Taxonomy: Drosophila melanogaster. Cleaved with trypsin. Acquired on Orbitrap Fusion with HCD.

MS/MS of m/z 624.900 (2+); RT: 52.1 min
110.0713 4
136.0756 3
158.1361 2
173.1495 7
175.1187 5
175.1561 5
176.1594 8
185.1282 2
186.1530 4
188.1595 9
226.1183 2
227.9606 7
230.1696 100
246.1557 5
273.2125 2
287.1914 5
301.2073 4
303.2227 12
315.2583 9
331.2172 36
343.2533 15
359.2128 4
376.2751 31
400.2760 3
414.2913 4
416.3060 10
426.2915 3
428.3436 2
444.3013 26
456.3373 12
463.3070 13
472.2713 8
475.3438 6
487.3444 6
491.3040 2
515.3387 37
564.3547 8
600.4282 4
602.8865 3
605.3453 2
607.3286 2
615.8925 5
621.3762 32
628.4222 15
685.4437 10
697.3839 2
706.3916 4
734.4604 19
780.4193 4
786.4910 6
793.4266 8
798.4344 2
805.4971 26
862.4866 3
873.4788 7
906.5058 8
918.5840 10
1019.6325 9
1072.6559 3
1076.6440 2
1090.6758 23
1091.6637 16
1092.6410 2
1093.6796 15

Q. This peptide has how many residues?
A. 8 residues.

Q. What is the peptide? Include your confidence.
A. (+229.16)-TIALGTSK(+229.16), 0.99

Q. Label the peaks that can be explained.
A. {"185.1282": "int. IA", "230.1696": "intact tag", "303.2227": "a1", "331.2172": "b1", "376.2751": "y1", "416.3060": "a2", "426.2915": "b2-H2O", "444.3013": "b2", "463.3070": "y2", "487.3444": "a3", "515.3387": "b3", "564.3547": "y3", "600.4282": "a4", "615.8925": "prec-H2O^2", "621.3762": "y4", "628.4222": "b4", "685.4437": "b5", "734.4604": "y5", "786.4910": "b6", "805.4971": "y6", "918.5840": "y7"}

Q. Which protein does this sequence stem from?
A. DNA topoisomerase 1 (Top1, P30189), residues 920 to 927 (not unique: other genes encoding it, 1).

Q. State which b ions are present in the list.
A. b1, b2, b3, b4, b5 and b6.